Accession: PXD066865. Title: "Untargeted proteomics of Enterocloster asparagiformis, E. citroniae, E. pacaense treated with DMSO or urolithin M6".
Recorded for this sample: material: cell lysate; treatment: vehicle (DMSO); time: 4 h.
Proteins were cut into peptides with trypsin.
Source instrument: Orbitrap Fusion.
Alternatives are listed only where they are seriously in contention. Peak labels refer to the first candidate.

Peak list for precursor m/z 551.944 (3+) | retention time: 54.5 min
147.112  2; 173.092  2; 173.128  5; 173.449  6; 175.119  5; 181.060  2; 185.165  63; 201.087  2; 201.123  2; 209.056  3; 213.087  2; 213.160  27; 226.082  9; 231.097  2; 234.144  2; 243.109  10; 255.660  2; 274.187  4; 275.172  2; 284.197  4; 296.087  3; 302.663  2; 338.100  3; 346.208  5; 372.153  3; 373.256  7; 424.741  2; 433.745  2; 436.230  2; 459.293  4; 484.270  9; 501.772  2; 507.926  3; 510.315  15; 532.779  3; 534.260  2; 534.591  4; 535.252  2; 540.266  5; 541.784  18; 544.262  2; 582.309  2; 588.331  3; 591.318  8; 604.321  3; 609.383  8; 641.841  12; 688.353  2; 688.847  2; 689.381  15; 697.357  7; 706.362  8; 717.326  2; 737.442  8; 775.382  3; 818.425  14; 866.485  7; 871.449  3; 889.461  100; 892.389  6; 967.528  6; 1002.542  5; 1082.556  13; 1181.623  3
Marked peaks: 175.119 (y1 +R), 274.187 (y2 +V), 373.256 (y3 +V), 510.315 (y4 +H), 255.660 (y4 2+), 609.383 (y5 +V), 737.442 (y6 +Q), 866.485 (y7 +E), 433.745 (y7 2+), 967.528 (y8 +T), 484.270 (y8 2+), 1082.556 (y9 +D), 541.784 (y9 2+), 1181.623 (y10 +V), 591.318 (y10 2+), 641.841 (y11 2+ +T), 706.362 (y12 2+ +E), 243.109 (b2 +NQ), 372.153 (b3 +E), 424.741 (y7-H2O 2+), 532.779 (y9-H2O 2+), 582.309 (y10-H2O 2+), 697.357 (y12-H2O 2+), 226.082 (b2-NH3)
Best match: NQETVDTEQVHVVR
Estimated probability: 99%
Modifications: none
Calculated mass: 1652.8118 Da
Bonds covered: 12 of 13
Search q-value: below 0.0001
Order taken from the database: N1-Q2
Further peaks fit a co-eluting peptide: VIAETEIAQK (2+), giving 147.112 (y1), 213.160 (b2), 275.172 (y2), 284.197 (b3), 346.208 (y3), 459.293 (y4), 588.331 (y5), 689.381 (y6), 818.425 (y7), 889.461 (y8), 1002.542 (y9)